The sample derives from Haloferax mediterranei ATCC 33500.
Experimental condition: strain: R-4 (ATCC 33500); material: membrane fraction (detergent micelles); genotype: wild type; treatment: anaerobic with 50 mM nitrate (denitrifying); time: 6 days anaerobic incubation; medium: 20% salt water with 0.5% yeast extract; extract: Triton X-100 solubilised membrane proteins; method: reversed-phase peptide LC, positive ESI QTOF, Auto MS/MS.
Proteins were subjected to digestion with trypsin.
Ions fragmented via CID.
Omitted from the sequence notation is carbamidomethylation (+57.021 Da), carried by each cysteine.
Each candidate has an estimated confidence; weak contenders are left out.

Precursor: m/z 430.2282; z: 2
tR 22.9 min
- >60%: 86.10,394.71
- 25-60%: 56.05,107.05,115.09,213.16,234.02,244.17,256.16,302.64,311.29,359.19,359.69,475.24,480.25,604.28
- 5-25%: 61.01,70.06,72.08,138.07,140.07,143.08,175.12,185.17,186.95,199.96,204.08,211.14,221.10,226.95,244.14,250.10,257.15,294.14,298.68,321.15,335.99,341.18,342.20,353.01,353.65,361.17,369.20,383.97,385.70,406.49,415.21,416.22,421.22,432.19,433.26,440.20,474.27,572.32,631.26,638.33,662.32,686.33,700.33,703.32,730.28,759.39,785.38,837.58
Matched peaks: y1+ +R at 175.12, y3+ +HY at 475.24, y4+ +E at 604.28, y4++ at 302.64, y5++ +L at 359.19, y6++ +A at 394.71, b2+ +AA at 143.08, b3+ +L at 256.16, y2-NH3+ at 321.15, y5-NH3+ at 700.33, y6-H2O++ at 385.70, a2+ at 115.09, prec-H2O++ at 421.22, immonium L/I at 86.10
Match: AALEHYR, 0.90
Elemental formula: C38H58N12O11 | Calculated monoisotopic mass: 858.4348 Da | Error: +8.2 ppm | Explained intensity: 36% | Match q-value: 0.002 | Measured neutral mass: 858.442 Da | Peptide ends: one end was not made by the enzyme | Order taken from the database: H5-Y6